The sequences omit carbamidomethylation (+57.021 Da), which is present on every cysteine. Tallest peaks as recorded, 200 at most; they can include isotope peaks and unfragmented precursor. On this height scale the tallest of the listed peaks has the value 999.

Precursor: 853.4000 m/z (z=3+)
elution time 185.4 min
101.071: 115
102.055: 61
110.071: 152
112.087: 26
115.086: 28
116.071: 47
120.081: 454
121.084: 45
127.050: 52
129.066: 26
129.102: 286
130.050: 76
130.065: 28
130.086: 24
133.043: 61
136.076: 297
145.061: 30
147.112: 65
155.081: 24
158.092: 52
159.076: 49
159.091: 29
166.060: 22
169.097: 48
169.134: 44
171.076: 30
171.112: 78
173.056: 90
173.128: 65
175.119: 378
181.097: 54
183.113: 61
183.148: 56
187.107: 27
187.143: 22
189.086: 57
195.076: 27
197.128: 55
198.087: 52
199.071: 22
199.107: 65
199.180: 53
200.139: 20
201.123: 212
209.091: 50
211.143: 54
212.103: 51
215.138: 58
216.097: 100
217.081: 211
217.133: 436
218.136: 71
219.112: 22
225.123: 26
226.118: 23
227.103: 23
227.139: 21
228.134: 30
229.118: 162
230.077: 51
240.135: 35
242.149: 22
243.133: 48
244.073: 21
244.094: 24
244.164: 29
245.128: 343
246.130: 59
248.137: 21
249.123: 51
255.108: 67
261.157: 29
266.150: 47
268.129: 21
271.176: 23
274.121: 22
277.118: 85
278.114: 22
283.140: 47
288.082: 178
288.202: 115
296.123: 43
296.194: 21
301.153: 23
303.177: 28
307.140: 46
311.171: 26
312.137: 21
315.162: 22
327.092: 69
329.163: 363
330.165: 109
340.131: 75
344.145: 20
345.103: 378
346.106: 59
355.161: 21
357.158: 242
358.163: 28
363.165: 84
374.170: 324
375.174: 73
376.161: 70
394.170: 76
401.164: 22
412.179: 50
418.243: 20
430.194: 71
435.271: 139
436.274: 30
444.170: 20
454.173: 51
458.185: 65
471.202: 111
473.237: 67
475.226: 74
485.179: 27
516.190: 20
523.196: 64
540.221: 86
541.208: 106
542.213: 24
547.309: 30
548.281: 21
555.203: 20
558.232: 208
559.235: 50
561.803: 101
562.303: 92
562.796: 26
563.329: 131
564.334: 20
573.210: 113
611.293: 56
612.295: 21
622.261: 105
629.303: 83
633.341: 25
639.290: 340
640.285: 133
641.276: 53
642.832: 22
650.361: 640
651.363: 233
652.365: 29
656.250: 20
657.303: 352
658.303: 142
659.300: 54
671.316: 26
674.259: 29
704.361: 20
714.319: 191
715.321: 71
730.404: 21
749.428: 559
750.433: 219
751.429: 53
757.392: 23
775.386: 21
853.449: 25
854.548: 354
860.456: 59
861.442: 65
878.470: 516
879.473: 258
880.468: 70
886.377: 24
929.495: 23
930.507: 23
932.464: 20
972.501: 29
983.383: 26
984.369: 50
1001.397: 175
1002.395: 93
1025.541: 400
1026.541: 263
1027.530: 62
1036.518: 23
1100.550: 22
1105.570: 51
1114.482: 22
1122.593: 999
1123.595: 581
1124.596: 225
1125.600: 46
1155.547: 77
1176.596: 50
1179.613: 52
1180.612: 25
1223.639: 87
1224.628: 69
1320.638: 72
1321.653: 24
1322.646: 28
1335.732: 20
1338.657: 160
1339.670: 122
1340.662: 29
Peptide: [Carbamyl]-M[Oxidation]CINSVGNGDIDTPFEVSQFLR - fairly high
Modifications: carbamylation on the N-terminus and oxidation on M1
Formula: C108H168N30O38S2
Measured neutral mass: 2557.178 Da
Matched peaks:
immonium Q 101.071
immonium E 102.055
immonium R-NH3 112.087
immonium F 120.081
immonium F M+1 121.084
immonium C(cam) 133.043
y1-NH3 158.092
y1 175.119
y2-NH3 271.176
y2 288.202
IDT internal 330.165
DID internal 344.145
SQF internal 363.165
PFE internal 374.170
PFE internal M+1 375.174
GDID internal 401.164
y3-NH3 418.243
y3 435.271
y3 M+1 436.274
PFEV internal 473.237
y9 2+ 561.803
y9 2+ M+1 562.303
y4 563.329
y4 M+1 564.334
y5-NH3 633.341
y5 650.361
y5 M+1 651.363
y5 M+2 652.365
y6 749.428
y6 M+1 750.433
y13-NH3 2+ 775.386
y7-H2O 860.456
y7-NH3 861.442
y7 878.470
y7 M+1 879.473
y8 1025.541
y8 M+1 1026.541
y9-NH3 1105.570
y9 1122.593
y9 M+1 1123.595
y9 M+2 1124.596
y9 M+3 1125.600
y10 1223.639
y11 1338.657
y11 M+1 1339.670
y11 M+2 1340.662

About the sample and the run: The sample was taken from Homo sapiens. Sample details: strain: ZR-75-1; material: cultured breast cancer cells; health: breast carcinoma cell line; method: label-free LC-MS/MS, Q Exactive. The peptides come from proteins digested with trypsin. The data were collected using HCD fragmentation.